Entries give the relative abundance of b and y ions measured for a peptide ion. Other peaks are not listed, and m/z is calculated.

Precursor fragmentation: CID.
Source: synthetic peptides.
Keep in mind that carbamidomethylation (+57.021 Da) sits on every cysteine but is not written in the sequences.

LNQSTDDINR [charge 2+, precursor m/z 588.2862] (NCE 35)
175.119   3 y1
228.134   20 b2
289.162   21 y2
356.193   21 b3
402.246   18 y3
443.225   11 b4
474.723   48 y8++
517.273   21 y4
531.744   31 y9++
544.273   8 b5
632.300   33 y5
659.299   9 b6
733.348   50 y6
774.326   7 b7
820.380   100 y7
887.411   7 b8
948.438   53 y8
1001.453   5 b9
1062.481   2 y9

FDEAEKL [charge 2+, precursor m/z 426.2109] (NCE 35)
132.102   7 y1
260.197   15 y2
263.103   68 b2
295.163   2 y5++
352.677   3 y6++
360.664   12 b6++
389.239   15 y3
392.145   18 b3
460.277   35 y4
463.182   7 b4
589.319   100 y5
592.225   17 b5
704.346   28 y6
720.320   17 b6

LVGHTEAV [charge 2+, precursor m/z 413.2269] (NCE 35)
118.086   4 y1
189.123   18 y2
213.160   30 b2
318.166   1 y3
319.169   1 b6++
354.687   41 b7++
356.685   2 y7++
407.240   6 b4
508.288   4 b5
613.294   99 y6
637.330   29 b6
708.367   100 b7
712.362   10 y7

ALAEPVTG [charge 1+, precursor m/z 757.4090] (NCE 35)
373.208   100 y4
385.208   7 b4
482.261   5 b5
502.251   10 y5
573.288   10 y6
581.329   50 b6
682.377   76 b7

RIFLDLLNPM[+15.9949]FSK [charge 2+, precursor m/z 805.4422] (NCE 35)
381.213   11 y3
530.345   5 b4
625.301   37 y5
645.372   68 b5
739.344   16 y6
758.456   11 b6
871.540   37 b7
965.512   37 y8
985.583   100 b8
1229.671   11 b10
1376.740   11 b11

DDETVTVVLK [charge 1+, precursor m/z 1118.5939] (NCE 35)
359.265   22 y3
360.104   7 b3
458.334   20 y4
461.151   12 b4
559.381   56 y5
560.220   22 b5
658.450   10 y6
661.268   27 b6
759.497   32 y7
760.336   46 b7
859.404   61 b8
888.540   95 y8
972.488   20 b9
1003.567   100 y9

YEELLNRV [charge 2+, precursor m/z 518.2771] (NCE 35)
251.161   2 y4++
274.187   6 y2
293.113   59 b2
372.224   5 y6++
388.230   49 y3
422.156   32 b3
436.745   5 y7++
459.738   69 b7++
501.314   69 y4
535.240   20 b4
614.398   37 y5
648.324   16 b5
743.441   100 y6
762.367   2 b6
872.484   5 y7
918.468   4 b7